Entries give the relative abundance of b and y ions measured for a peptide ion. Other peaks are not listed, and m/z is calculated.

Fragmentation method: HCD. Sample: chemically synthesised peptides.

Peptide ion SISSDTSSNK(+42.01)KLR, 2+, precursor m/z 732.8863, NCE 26
175.119 70 y1
201.123 200 b2
288.155 60 b3
288.203 20 y2
416.298 40 y3
488.283 70 y8(2+)
490.214 40 b5
545.796 40 y9(2+)
589.312 170 y10(2+)
632.828 999 y11(2+)
689.370 50 y12(2+)
700.446 40 y5
787.478 110 y6
874.510 190 y7
975.558 190 y8
1049.475 20 b10
1090.585 100 y9
1177.617 150 y10
1264.649 400 y11
1290.654 40 b12

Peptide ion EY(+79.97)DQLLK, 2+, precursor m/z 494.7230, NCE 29
147.113 999 y1
260.197 949 y2
373.080 30 b2
373.281 450 y3
501.340 130 y4
616.165 110 b4
616.366 290 y5
729.249 80 b5
859.396 170 y6

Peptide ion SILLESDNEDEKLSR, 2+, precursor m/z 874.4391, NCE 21
201.123 200 b2
262.151 160 y2
314.207 539 b3
375.235 160 y3
427.292 230 b4
503.330 130 y4
556.334 190 b5
596.776 80 y10(2+)
632.373 210 y5
661.297 160 y11(2+)
717.839 380 y12(2+)
747.400 120 y6
758.393 150 b7
774.381 999 y13(2+)
876.442 90 y7
990.485 350 y8
1105.512 180 y9
1116.505 200 b10
1192.544 619 y10
1321.587 559 y11
1373.643 80 b12
1434.671 240 y12
1486.727 130 b13

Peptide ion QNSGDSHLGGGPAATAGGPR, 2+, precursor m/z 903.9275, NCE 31
175.119 29 y1
243.109 29 b2
272.172 29 y2
329.193 29 y3
386.215 73 y4
457.252 44 y5
502.189 29 b5
558.299 88 y6
609.821 118 y14(2+)
629.337 73 y7
653.337 147 y15(2+)
726.280 88 b7
739.361 29 y17(2+)
782.877 103 y18(2+)
797.426 132 y9
839.364 88 b8
839.898 44 y19(2+)
854.448 132 y10
896.386 29 b9
911.469 191 y11
953.407 15 b10
968.491 999 y12
1010.429 15 b11
1081.575 441 y13
1218.634 103 y14
1305.666 132 y15
1477.714 29 y17
1564.746 29 y18

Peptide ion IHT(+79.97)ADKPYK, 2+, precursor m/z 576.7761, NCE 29
147.113 140 y1
251.150 979 b2
310.176 70 y2
407.229 350 y3
422.192 20 b7(2+)
432.164 60 b3
503.201 20 b4
503.723 50 b8(2+)
520.234 999 y8(2+)
535.324 330 y4
618.228 190 b5
650.351 80 y5
721.388 220 y6
746.323 100 b6
902.402 240 y7
1006.439 50 b8
1039.461 30 y8

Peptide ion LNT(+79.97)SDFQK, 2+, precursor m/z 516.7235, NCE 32
147.113 609 y1
228.134 689 b2
275.171 300 y2
409.148 140 b3
422.240 769 y3
460.181 80 y7(2+)
537.267 529 y4
611.207 180 b5
624.299 999 y5
919.356 579 y7

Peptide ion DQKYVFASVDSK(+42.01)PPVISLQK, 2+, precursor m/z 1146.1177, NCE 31
147.113 30 y1
244.093 170 b2
275.171 30 y2
372.188 120 b3
475.287 250 y4
535.251 300 b4
588.372 190 y5
634.320 250 b5
781.388 110 b6
784.493 110 y7
852.425 50 b7
881.545 999 y8
1051.651 60 y9
1138.683 70 y10
1253.710 50 y11
1352.778 60 y12
1439.810 130 y13
1510.848 50 y14
1657.916 60 y15

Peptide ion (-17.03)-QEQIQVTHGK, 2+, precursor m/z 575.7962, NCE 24
147.113 130 y1
204.134 180 y2
241.082 60 b2
341.193 190 y3
369.140 999 b3
391.730 60 y7(2+)
442.241 519 y4
455.759 150 y8(2+)
482.225 390 b4
541.309 450 y5
610.283 180 b5
669.368 799 y6
709.352 150 b6
782.452 260 y7
810.399 40 b7
947.458 70 b8
1004.480 50 b9

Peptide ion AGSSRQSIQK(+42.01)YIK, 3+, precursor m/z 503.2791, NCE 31
129.066 120 b2
147.113 150 y1
260.197 100 y2
337.664 20 b7(2+)
361.216 20 y5(2+)
423.260 90 y3
459.231 40 b5
587.290 30 b6
593.366 170 y4
646.870 150 y10(2+)
674.322 150 b7
690.386 629 y11(2+)
718.896 999 y12(2+)
721.424 320 y5
787.406 70 b8
921.540 30 y7

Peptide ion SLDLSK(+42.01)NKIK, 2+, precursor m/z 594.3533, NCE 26
147.113 410 y1
201.123 559 b2
260.197 310 y2
316.150 839 b3
380.240 40 y6(2+)
388.292 50 y3
429.234 80 b4
436.782 410 y7(2+)
464.759 60 b8(2+)
494.295 999 y8(2+)
502.335 130 y4
516.266 50 b5
550.837 230 y9(2+)
672.440 230 y5
686.372 20 b6
759.472 809 y6
800.415 50 b7
872.556 380 y7
928.510 100 b8
987.583 999 y8
1041.594 290 b9